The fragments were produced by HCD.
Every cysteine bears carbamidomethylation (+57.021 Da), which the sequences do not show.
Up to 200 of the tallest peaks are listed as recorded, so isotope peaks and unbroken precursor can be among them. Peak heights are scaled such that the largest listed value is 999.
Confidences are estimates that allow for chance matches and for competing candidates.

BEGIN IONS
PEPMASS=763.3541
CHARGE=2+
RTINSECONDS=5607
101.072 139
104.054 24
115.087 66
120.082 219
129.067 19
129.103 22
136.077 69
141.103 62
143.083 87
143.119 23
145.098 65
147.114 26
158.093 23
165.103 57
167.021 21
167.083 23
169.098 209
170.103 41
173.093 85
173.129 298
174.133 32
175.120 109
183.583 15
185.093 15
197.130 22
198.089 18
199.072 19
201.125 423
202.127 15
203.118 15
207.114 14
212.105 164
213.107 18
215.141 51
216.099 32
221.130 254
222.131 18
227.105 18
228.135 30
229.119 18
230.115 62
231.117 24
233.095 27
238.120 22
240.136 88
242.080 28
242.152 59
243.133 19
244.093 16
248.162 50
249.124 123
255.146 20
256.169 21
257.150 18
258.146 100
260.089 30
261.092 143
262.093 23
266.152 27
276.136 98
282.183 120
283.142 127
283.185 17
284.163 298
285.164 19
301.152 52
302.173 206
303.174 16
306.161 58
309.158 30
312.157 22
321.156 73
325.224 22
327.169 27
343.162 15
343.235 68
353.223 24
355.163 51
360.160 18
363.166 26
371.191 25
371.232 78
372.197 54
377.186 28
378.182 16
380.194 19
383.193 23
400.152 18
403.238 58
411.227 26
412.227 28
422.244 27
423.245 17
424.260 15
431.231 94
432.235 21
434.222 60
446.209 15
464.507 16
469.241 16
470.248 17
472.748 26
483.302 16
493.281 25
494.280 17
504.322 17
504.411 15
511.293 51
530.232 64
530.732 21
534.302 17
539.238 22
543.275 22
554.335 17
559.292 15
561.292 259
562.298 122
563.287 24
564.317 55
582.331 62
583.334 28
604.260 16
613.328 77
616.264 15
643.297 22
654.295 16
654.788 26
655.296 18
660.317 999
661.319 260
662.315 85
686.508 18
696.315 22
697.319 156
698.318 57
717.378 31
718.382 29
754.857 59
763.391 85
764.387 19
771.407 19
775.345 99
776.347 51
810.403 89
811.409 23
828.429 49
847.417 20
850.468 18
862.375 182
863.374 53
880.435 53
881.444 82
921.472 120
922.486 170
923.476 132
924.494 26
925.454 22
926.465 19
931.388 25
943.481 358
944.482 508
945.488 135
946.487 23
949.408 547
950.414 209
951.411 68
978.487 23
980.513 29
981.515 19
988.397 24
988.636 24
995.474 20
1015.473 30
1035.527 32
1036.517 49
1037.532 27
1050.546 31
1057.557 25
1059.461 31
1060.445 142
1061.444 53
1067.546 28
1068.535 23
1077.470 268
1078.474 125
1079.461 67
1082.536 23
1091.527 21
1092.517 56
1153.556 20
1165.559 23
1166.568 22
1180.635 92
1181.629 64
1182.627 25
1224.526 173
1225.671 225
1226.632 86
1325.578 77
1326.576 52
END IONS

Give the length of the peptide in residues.
Number of residues: 13.

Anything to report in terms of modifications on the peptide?
Nope.

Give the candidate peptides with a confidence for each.
SLTFQSSDPEQMR
Chance of being right: 99%

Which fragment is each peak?
m/z 101.072: Imm-Q
m/z 104.054: Imm-M
m/z 120.082: Imm-F
m/z 158.093: y1-NH3
m/z 173.129: a2
m/z 174.133: a2 13C
m/z 175.120: y1
m/z 197.130: internal-LT-H2O
m/z 198.089: internal-QS-H2O
m/z 201.125: b2
m/z 202.127: b2 13C
m/z 215.141: internal-LT
m/z 216.099: internal-QS
m/z 221.130: internal-TF-CO
m/z 222.131: internal-TF-CO 13C
m/z 227.105: internal-PE
m/z 249.124: internal-TF
m/z 276.136: internal-FQ
m/z 284.163: b3-H2O
m/z 285.164: b3-H2O 13C
m/z 302.173: b3
m/z 303.174: b3 13C
m/z 306.161: y2
m/z 355.163: internal-PEQ
m/z 363.166: internal-FQS
m/z 377.186: internal-TFQ
m/z 431.231: b4-H2O
m/z 432.235: b4-H2O 13C
m/z 434.222: y3
m/z 530.232: y9-H2O++
m/z 530.732: y9-H2O++ 13C
m/z 539.238: y9++
m/z 559.292: b5-H2O
m/z 604.260: y10-NH3++
m/z 643.297: y5-NH3
m/z 654.295: y11-H2O++
m/z 654.788: y11-NH3++
m/z 660.317: y5
m/z 661.319: y5 13C
m/z 775.345: y6
m/z 776.347: y6 13C
m/z 862.375: y7
m/z 863.374: y7 13C
m/z 949.408: y8
m/z 950.414: y8 13C
m/z 951.411: y8 13C2
m/z 1059.461: y9-H2O
m/z 1060.445: y9-NH3
m/z 1061.444: y9-NH3 13C
m/z 1077.470: y9
m/z 1078.474: y9 13C
m/z 1224.526: y10
m/z 1325.578: y11
m/z 1326.576: y11 13C

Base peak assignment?
m/z 660.317 is labelled y5, which refers to the last 5 residues (PEQMR), charge 1+.